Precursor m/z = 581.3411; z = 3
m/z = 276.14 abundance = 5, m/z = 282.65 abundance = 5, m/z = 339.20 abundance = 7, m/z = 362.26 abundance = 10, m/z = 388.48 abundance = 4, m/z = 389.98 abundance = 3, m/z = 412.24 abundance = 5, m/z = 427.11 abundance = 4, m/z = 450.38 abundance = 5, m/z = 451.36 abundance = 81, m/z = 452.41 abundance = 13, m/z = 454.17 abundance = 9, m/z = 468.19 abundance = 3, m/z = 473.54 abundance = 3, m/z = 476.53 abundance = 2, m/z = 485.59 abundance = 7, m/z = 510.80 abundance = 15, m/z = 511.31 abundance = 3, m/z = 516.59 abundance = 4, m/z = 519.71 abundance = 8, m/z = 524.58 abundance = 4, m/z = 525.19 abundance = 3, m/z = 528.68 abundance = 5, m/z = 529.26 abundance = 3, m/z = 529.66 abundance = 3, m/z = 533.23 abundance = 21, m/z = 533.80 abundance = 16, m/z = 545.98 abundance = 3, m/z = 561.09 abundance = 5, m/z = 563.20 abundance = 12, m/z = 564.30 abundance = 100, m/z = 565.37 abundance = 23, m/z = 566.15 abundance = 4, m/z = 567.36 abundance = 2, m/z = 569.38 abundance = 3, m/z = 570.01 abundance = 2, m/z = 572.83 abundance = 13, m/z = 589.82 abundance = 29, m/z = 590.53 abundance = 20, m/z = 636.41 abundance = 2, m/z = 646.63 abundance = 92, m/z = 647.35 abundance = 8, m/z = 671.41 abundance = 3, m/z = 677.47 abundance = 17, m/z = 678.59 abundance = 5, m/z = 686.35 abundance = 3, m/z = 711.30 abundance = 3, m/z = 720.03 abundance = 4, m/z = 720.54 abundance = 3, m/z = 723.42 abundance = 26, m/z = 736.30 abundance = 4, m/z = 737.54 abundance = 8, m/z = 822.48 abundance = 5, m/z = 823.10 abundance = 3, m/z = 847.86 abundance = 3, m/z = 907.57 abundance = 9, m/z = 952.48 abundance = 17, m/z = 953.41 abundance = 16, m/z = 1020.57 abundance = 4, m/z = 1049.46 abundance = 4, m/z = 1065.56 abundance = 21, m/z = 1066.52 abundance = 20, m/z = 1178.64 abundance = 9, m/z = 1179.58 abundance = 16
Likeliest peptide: TSSSSGGLTISSLLK[+304.2071]
Match probability: 0.50
Runners-up: [+304.2071]-EELQTC[+57.0215]LIK[+304.2071] - 0.10
The evidence is split between these peptides.
Precursor neutral mass: 1741.001 Da
Fragment assignments under the best match: b3 276.14; b5 450.38; y1 451.36; y1 isotope 452.41; b12++ or y7++ 533.23; y2 or b7 564.30; b13++ or y8++ 589.82; b14++ 646.63; y3 or b8 677.47; b12 1065.56; b13 1178.64

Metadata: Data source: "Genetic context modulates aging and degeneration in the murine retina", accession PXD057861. This sample is of Mus musculus origin. Sample details: material: retina; mixed conditions: nine mouse strains at 4, 12 and 18 months, both sexes, plus pooled carrier channel. Digestion: trypsin. Precursors were fragmented using CID; instrument: Orbitrap Eclipse. Fragment tolerance: 0.5 m/z.